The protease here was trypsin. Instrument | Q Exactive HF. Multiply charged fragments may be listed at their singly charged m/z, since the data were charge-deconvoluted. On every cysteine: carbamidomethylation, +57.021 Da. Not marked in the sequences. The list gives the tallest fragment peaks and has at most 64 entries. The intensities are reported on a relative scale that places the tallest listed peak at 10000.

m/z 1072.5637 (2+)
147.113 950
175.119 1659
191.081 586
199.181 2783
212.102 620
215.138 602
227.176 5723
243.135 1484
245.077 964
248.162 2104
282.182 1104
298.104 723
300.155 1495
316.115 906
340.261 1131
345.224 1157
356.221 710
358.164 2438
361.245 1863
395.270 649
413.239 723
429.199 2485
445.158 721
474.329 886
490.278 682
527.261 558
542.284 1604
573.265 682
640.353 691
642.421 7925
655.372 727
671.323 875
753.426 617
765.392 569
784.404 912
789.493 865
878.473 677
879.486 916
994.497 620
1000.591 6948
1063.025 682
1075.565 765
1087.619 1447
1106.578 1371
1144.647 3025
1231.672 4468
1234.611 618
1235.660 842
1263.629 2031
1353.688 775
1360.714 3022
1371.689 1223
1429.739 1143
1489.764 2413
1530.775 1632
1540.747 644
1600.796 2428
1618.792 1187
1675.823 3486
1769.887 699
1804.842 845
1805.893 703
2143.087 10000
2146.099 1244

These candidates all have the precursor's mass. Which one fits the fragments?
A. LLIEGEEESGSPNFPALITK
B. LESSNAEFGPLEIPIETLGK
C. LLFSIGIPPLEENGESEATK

Option A, LLIEGEEESGSPNFPALITK.

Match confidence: 99%
Interpreted peaks:
642.42: y6
1000.59: y9
227.18: b2
1231.67: y12
1675.82: y16
1144.65: y11
1360.71: y13
199.18: a2
429.20: IEGE internal
1600.80: y15-H2O
1489.76: y14
248.16: y2
361.25: y3
300.16: IEG internal
243.14: IE internal
1087.62: y10
1618.79: y15
340.26: b3
282.18: PAL internal
147.11: y1
784.40: b7
316.12: EGE internal
474.33: y4
789.49: y7
1804.84: y17
655.37: b6
298.10: EGE-H2O internal
413.24: LIEG internal
445.16: EGEE internal
356.22: LIE internal
395.27: PALI internal
212.10: PN internal
215.14: IT internal
527.26: PNFPA internal